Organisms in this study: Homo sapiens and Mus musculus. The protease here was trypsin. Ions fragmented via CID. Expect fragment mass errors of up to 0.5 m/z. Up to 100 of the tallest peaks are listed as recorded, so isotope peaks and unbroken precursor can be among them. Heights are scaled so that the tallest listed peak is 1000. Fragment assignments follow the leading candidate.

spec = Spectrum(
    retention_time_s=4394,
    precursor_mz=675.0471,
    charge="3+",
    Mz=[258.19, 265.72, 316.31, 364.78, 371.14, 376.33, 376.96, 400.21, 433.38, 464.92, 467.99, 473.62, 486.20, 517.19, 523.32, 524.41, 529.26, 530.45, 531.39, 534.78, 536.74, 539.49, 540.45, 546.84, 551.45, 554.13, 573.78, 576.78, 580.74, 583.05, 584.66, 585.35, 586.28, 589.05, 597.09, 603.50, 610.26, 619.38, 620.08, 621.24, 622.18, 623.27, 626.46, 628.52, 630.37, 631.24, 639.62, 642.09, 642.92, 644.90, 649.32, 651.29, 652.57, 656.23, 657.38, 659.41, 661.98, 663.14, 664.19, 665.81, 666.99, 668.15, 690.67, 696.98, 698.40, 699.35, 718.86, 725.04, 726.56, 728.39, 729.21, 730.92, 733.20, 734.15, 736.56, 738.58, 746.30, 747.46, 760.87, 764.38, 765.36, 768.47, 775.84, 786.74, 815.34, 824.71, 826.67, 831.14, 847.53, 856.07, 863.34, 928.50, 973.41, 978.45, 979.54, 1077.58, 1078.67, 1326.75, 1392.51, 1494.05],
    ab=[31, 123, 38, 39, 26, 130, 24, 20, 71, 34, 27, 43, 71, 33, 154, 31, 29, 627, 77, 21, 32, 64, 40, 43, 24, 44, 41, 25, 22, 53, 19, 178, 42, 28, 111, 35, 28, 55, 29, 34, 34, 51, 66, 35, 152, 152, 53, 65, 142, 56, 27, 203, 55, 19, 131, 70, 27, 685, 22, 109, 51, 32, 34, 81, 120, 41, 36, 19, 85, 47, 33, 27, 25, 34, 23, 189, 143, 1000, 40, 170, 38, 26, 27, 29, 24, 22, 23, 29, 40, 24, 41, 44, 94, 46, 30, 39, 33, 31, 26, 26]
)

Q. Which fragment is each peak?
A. {"376.33": "y(1)", "530.45": "y(3)", "265.72": "y(3)++", "746.30": "y(5)", "523.32": "y(8)++", "628.52": "y(10)++", "768.47": "b(7)", "978.45": "b(9)", "1077.58": "b(10)", "539.49": "b(10)++", "583.05": "b(11)++", "696.98": "b(13)++", "747.46": "b(14)++", "726.56": "y(12)-H2O++", "630.37": "b(12)-H2O++", "738.58": "b(14)-H2O++", "531.39": "y(3) M+1", "979.54": "b(9) M+1", "1078.67": "b(10) M+1"}

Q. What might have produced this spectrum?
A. ESHSILTPLVSLDTPGK(+229.16)
Reliability: high, 99%

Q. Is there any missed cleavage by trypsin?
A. None present.